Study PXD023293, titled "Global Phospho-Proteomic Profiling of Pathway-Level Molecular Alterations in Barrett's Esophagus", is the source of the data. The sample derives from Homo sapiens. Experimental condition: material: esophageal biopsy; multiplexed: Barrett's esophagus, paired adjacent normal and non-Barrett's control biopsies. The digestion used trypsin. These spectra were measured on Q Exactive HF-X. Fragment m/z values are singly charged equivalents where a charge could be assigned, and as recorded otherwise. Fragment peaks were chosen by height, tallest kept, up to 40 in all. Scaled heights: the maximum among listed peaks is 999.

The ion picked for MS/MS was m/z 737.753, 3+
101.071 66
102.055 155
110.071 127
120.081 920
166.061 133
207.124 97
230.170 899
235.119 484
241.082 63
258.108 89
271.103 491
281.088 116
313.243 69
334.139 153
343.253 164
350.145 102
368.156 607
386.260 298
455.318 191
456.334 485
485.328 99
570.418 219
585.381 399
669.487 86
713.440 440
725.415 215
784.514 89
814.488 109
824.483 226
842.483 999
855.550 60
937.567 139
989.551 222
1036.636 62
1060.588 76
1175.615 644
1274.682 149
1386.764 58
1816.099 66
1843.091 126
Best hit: [TMT6plex]-LLEQEFADVIVK[TMT6plex]PHD (prob. 99%)
Matched intensity: 88%
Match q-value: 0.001
Protein's organism: Homo sapiens
Measured neutral mass: 2210.237 Da
Assignments:
imm. Q: 101.071
imm. E: 102.055
imm. H: 110.071
imm. F: 120.081
PH-CO internal: 207.124
whole tag: 230.170
PH internal: 235.119
EQ internal: 258.108
y2: 271.103
FAD internal: 334.139
b1: 343.253
y3-H2O: 350.145
y3: 368.156
K[TMT6plex]P internal: 455.318
b2: 456.334
IVK[TMT6plex] internal: 570.418
b3: 585.381
VIVK[TMT6plex] internal: 669.487
b4: 713.440
y4: 725.415
a5: 814.488
y5: 824.483
b5: 842.483
y6: 937.567
b6: 989.551
y7: 1036.636
b7: 1060.588
b8: 1175.615
b9: 1274.682